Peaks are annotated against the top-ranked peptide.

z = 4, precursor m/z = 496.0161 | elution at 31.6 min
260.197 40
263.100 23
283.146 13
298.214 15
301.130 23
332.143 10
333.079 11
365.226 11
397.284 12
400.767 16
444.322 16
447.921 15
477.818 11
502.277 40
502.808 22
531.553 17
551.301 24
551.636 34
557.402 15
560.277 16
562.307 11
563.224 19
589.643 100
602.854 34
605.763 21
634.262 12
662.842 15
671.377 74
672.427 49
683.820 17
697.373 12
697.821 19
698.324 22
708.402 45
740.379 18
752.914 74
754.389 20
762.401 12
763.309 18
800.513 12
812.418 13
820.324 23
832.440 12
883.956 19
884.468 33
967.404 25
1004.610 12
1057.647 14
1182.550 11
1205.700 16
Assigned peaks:
- 260.197: y2
- 298.214: int LAI
- 301.130: int YH
- 400.767: y7++
- 444.322: y4
- 447.921: y12+++
- 502.277: y13+++
- 502.808: y9++
- 551.301: y14+++
- 551.636: y14+++ M+1
- 557.402: y5
- 563.224: int DFYH
- 589.643: y15+++
- 602.854: y11++
- 671.377: y12++
- 672.427: y6
- 752.914: y13++
- 800.513: y7
- 883.956: y15++
- 1004.610: y9
Candidate peptides:
1. TIDFYHAEGFKDLAILK - high, 99%
Elemental formula: C94H141N21O26; Calculated monoisotopic mass: 1980.0357 Da; Explained intensity: 56%; Backbone bonds with an ion: 11 of 16; Protein match: Radical SAM protein (HNV28_23360, A0A7Y4IL08); Taxon: Myxococcus xanthus; Stretches of unproven order: T1-I2, A7-E8, G9-F10, A14-I15, L16-K17

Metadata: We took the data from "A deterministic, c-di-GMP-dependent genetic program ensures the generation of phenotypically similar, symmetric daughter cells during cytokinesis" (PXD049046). Sample organism: Myxococcus xanthus. Conditions of this sample: material: cells; treatment: biotin 100 µM and cephalexin 35 µg/ml; time: 4 h; medium: 1% CTT liquid medium; extract: streptavidin enrichment of biotinylated proteins, on-bead tryptic digest. Protease for the digest: trypsin. Fragmentation: HCD; instrument: Orbitrap Exploris 480.